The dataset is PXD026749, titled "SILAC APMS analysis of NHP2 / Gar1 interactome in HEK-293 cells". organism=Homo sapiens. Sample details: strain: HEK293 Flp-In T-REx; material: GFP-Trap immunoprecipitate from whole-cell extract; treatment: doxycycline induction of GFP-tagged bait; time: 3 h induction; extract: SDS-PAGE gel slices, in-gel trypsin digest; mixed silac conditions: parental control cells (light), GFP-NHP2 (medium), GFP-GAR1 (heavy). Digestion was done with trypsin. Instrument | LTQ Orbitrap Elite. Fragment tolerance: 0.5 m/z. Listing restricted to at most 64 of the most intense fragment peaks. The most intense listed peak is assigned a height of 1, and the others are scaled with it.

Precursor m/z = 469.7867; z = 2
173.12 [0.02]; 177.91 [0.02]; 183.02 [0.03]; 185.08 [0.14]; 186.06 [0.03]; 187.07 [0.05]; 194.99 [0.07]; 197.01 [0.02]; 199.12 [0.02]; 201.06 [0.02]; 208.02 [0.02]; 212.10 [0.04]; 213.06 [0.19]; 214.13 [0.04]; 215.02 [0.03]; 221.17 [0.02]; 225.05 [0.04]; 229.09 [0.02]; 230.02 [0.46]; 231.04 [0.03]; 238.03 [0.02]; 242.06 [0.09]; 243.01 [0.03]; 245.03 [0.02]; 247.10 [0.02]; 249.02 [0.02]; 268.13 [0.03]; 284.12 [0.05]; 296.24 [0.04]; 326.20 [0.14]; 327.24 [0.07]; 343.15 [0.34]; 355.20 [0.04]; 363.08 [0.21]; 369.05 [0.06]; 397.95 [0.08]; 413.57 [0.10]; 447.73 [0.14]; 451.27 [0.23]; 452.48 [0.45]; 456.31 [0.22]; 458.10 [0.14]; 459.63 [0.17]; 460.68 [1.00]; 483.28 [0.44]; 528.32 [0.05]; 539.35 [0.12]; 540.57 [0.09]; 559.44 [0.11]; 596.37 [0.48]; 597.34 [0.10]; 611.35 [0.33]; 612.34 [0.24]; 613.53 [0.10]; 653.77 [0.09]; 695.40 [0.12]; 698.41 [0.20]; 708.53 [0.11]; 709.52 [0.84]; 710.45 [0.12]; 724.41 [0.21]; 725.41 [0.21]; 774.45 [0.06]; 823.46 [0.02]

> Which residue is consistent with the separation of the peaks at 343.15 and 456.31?
The interval measures 113.16 and matches leucine or isoleucine (L/I), residue mass 113.08.

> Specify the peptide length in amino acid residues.
8 amino acid residues.

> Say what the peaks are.
m/z 185.08: y1
m/z 212.10: b2-H2O
m/z 213.06: b2-NH3
m/z 230.02: b2
m/z 242.06: y4^2
m/z 326.20: b3-NH3
m/z 343.15: b3
m/z 355.20: y6^2
m/z 456.31: b4
m/z 460.68: p-H2O^2
m/z 483.28: y4
m/z 596.37: y5
m/z 597.34: y5 isotope
m/z 709.52: y6
m/z 710.45: y6 isotope

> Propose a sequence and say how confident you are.
TQLLGQLR(+10.01)
Reliability: probable, 95%

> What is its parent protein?
3'-5' RNA helicase YTHDC2 (YTHDC2, Q9H6S0), residues 938 to 945.

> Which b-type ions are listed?
b2, b3 and b4.